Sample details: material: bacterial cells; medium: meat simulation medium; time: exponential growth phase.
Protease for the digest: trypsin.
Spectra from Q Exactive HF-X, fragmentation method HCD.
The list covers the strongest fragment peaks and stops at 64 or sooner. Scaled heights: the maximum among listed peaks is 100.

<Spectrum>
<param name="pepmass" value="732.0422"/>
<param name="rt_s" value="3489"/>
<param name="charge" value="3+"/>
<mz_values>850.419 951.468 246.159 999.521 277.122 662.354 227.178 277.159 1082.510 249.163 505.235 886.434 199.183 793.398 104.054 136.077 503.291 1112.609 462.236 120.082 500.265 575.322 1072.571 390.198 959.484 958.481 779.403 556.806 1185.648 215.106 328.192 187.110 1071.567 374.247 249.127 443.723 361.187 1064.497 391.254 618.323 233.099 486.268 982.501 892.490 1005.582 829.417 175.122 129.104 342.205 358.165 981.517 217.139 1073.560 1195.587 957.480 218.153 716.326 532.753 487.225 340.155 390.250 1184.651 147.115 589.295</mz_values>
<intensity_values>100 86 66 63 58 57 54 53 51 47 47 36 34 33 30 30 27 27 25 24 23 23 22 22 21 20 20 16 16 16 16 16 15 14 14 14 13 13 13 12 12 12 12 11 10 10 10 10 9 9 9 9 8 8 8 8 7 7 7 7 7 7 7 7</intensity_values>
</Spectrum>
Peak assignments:
ion	m/z
y1 +R	175.122
y2 +A	246.159
y3 +D	361.187
y4 +T	462.236
y5 +L	575.322
y6 +S	662.354
y7 +M	793.398
y8 +G	850.419
y9 +T	951.468
y10 +M	1082.510
y11 +L	1195.587
b6	716.326
b7 +L	829.417
b8 +G	886.434
b8(2+)	443.723
b9 +L	999.521
b9(2+)	500.265
b10 +L	1112.609
b10(2+)	556.806
y10-H2O	1064.497
y10-H2O(2+)	532.753
y11-H2O(2+)	589.295
b9-H2O	981.517
b9-NH3	982.501
int(LL-CO)	199.183
int(LL)	227.178
int(MT)	233.099
Imm-M	104.054
What it could be:
1) DTNKQELGLLMTGMSLTDAR - 99%
Formula: C90H156N26O33S2 | Calculated mass: 2193.0770 Da | Error: +12.7 ppm | Order not fixed by the main ion series: D1-E6